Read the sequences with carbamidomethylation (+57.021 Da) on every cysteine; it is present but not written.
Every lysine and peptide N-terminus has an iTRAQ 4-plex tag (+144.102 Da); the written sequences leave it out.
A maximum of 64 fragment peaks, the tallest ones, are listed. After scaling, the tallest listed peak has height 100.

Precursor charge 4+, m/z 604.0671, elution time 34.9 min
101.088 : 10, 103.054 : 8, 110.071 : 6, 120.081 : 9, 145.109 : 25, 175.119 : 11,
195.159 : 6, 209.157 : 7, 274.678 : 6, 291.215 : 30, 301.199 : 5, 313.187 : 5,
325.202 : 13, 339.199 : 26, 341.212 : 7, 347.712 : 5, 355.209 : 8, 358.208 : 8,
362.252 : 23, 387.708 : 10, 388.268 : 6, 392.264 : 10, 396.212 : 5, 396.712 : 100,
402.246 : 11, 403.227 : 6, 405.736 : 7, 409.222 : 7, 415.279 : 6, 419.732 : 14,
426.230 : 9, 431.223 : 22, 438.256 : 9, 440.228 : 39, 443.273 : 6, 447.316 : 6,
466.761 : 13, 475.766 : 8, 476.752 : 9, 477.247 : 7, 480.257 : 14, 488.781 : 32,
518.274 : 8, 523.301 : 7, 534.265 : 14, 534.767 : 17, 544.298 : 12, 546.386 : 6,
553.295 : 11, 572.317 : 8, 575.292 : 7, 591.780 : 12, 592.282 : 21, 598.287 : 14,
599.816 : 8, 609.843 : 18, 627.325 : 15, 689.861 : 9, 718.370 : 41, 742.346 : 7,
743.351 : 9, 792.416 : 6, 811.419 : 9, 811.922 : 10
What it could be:
- KMEDSVGCLETAEEVKR [firm, 99%]
Elemental formula: C92[13C]9H173N26[15N]3O34S2; Precursor error: +1.6 ppm; Bonds covered: 13 of 16; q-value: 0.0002; Protein: Myosin-9 (MYH9, P35579); Protein positions: 1372-1388; Protein's organism: Homo sapiens; Precursor neutral mass: 2412.239 Da; Order taken from the database: L9-E10, A12-E14
Peak labels: 145.109 intact tag, 175.119 y1, 209.157 b1++, 274.678 b2++, 339.199 b3++, 387.708 b4-H2O++, 396.712 b4++, 431.223 b5-H2O++, 438.256 y6++, 440.228 b5++, 447.316 y2, 488.781 y7++, 518.274 b7++, 544.298 y8-H2O++, 546.386 y3, 598.287 b8++, 609.843 y9++, 689.861 y10++, 718.370 y11++, 792.416 b4, 811.419 y13++, 811.922 y13++ isotope

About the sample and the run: Derived from Homo sapiens. Experimental condition: material: brain vessel tissue; groups in itraq mix: control and three intracranial aneurysm subgroups (pooled). The proteins underwent trypsin digestion. Spectra were acquired by HCD fragmentation; the instrument was LTQ Orbitrap.